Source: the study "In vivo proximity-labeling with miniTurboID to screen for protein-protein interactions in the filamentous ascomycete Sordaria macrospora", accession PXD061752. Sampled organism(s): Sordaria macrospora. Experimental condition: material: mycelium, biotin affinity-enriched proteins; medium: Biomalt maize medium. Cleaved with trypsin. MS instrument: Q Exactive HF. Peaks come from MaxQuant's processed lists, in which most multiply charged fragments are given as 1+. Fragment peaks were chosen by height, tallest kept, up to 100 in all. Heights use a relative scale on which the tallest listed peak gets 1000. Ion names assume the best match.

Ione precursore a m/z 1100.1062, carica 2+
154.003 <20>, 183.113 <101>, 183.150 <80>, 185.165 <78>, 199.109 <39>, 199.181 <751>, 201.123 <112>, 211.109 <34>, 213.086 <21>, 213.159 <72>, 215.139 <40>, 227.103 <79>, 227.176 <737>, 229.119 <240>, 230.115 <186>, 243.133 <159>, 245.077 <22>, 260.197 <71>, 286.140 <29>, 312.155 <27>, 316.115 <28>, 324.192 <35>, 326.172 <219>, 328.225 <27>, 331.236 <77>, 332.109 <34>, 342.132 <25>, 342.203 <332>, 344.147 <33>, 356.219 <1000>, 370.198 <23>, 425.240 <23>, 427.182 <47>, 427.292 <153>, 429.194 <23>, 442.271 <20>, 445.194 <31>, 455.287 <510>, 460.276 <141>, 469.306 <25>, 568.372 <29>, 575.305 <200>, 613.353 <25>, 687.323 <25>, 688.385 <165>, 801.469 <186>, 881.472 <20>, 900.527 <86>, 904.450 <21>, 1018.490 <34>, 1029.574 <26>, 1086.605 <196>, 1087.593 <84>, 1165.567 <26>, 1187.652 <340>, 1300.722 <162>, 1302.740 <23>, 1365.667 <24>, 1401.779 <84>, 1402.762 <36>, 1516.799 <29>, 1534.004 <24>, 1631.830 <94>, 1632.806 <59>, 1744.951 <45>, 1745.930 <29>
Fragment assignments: b3 356.219, a2 199.181, b2 227.176, b4 455.287, y11 1187.652, internal-IEV 342.203, internal-EV 229.119, y5 575.305, y10 1086.605, y7 801.469, y6 688.385, y12 1300.722, internal-IE 243.133, a4 427.292, y4 460.276, internal-EV-CO 201.123, y15 1631.830, y8 900.527, y13 1401.779, internal-VI-CO 185.165, y3 331.236, internal-VI 213.159, y2 260.197, y16 1744.951, internal-TL 215.139, internal-IEV-H2O 324.192, internal-DDT 332.109, internal-EV-H2O 211.109, internal-IDD 344.147, internal-IDDT 445.194, y14 1516.799, b5 568.372, internal-GEV 286.140, internal-DEA 316.115, a3 328.225, y9 1029.574, internal-DE 245.077, y4-H2O 442.271, b8-H2O 881.472
ID: IIEVIDDTLTGEVLLDEALK (99%)
Mods: none
Theoretical neutral mass: 2198.1933 Da
Precursor error: +2.0 ppm
Explained intensity: 83%
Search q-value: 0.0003
Neutral mass: 2198.198 Da